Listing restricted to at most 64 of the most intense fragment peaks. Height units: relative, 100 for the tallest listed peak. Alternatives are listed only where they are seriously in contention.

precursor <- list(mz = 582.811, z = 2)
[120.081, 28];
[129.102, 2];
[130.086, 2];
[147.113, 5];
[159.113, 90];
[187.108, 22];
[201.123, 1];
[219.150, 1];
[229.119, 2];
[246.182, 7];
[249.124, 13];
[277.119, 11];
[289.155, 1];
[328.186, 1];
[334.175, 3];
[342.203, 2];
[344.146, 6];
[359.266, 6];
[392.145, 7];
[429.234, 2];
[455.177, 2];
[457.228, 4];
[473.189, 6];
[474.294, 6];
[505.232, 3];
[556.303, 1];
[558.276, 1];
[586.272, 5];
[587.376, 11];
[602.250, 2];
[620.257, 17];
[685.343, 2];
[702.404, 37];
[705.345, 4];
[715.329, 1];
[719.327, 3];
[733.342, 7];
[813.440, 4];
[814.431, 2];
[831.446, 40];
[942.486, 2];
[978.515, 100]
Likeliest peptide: SVFEDLDIVK
Estimated confidence: almost certain, 99%
Other candidates: nothing close
Chemical formula: C53H85N11O18
Theoretical neutral mass: 1163.6074 Da
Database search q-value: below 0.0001
Protein: Putative rRNA methyltransferase (LOC113506023, A0A7E5WV27)
Organism: Trichoplusia ni
Observed mass: 1163.607 Da
Order not shown by the fragments: S1-V2
Fragment ions:
| m/z | ion |
|---|---|
| 120.081 | imm. F |
| 129.102 | y1-H2O+ |
| 130.086 | y1-NH3+ |
| 147.113 | y1+ |
| 159.113 | a2+ |
| 187.108 | b2+ |
| 201.123 | internal-DL-CO |
| 229.119 | internal-DL |
| 246.182 | y2+ |
| 249.124 | internal-FE-CO |
| 277.119 | internal-FE |
| 328.186 | internal-DIV |
| 334.175 | b3+ |
| 342.203 | internal-LDI |
| 344.146 | internal-DLD |
| 359.266 | y3+ |
| 392.145 | internal-FED |
| 457.228 | internal-DLDI |
| 473.189 | internal-EDLD |
| 474.294 | y4+ |
| 505.232 | internal-FEDL |
| 587.376 | y5+ |
| 702.404 | y6+ |
| 813.440 | y7-H2O+ |
| 831.446 | y7+ |
| 978.515 | y8+ |

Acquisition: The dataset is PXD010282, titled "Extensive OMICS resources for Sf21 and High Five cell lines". Species listed for the study: Spodoptera frugiperda and Trichoplusia ni. The sample: strain: High Five; material: cells; extract: tryptic peptides, high pH reversed-phase prefractionated; method: MaxQuant Andromeda peak list, HCD FTMS. Peptides were produced with trypsin as the protease. Processing: isotope clusters collapsed and converted to charge 1; other peaks left as measured.